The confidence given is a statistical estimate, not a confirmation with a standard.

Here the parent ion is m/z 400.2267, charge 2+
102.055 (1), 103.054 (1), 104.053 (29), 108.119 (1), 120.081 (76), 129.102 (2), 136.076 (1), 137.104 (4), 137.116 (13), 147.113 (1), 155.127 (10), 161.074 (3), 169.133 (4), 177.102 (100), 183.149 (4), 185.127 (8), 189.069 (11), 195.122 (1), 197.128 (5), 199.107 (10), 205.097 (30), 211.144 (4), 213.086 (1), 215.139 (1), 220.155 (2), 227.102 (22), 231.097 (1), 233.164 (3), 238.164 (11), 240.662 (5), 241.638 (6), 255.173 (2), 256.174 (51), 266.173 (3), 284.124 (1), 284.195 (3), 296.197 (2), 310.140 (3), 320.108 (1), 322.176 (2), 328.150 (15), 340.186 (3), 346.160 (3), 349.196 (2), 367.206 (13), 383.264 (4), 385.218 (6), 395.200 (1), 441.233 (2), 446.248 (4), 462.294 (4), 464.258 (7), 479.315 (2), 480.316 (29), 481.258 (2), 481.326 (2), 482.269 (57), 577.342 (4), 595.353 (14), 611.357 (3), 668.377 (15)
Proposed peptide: GFLPETK[Label:13C(6)15N(2)] (0.99)
Elemental formula: C31[13C]6H58N6[15N]2O11
Calculated monoisotopic mass: 798.4367 Da
Precursor mass error: +2.7 ppm
Bonds covered: 5 of 6
Protein: Myb-binding protein 1A (MYBBP1A, Q9BQG0)
Location: 1173-1179
Protein's organism: Homo sapiens
Neutral mass: 798.439 Da
Residues whose order the peaks leave open: G1-F2
Identified fragments: 102.06 (Imm-E), 120.08 (Imm-F), 137.12 (y1-H2O), 155.13 (y1), 177.10 (a2), 183.15 (internal-LP-CO), 199.11 (internal-PE-CO), 205.10 (b2), 211.14 (internal-LP), 213.09 (internal-ET-H2O), 227.10 (internal-PE), 231.10 (internal-ET), 238.16 (y2-H2O), 241.64 (y4^2), 256.17 (y2), 310.14 (internal-PET-H2O), 322.18 (internal-LPE-H2O), 328.15 (internal-PET), 340.19 (internal-LPE), 367.21 (y3-H2O), 385.22 (y3), 441.23 (internal-LPET), 464.26 (y4-H2O), 482.27 (y4), 577.34 (y5-H2O), 595.35 (y5)

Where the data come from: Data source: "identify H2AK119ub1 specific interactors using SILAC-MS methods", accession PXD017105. Organism: Homo sapiens. Conditions of this sample: strain: HEK293T; material: nuclear extract pull-down; extract: mononucleosome pull-down, in-gel digest; bait: H2AK119ub1 mononucleosome and unmodified H2A mononucleosome mixed. Digestion enzyme: trypsin. Fragment spectra were generated by HCD and measured on Q Exactive.